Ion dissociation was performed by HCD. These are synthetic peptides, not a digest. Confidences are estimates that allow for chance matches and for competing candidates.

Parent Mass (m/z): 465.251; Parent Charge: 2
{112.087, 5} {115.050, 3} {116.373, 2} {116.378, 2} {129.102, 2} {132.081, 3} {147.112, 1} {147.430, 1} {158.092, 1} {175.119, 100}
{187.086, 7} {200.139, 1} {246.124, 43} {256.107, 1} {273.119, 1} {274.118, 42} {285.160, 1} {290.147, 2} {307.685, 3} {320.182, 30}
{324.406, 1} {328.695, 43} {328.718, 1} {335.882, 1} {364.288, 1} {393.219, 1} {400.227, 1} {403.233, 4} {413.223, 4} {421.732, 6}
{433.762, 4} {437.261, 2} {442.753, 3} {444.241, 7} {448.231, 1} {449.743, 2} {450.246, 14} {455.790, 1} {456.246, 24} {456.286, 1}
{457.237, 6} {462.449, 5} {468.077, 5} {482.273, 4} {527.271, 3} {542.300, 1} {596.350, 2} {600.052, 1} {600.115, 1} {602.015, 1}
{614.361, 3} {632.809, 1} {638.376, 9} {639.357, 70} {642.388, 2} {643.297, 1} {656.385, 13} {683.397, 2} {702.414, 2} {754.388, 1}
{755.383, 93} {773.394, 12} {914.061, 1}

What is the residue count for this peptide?
Its length is 7 residues.

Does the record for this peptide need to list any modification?
None.

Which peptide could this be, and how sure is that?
{"SWPRLDR": 0.95}

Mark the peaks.
112.087 Imm-R-NH3
158.092 y1-NH3
175.119 y1
246.124 a2
256.107 b2-H2O
273.119 y2-NH3
274.118 b2
290.147 y2
320.182 y5-NH3 2+
328.695 y5 2+
403.233 y3
413.223 y6-NH3 2+
421.732 y6 2+
456.246 precursor-H2O 2+
482.273 int. PRLD
527.271 b4
542.300 y4-NH3
638.376 y5-H2O
639.357 y5-NH3
656.385 y5
755.383 b6

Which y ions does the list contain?
y1, y2, y3, y5 and y6.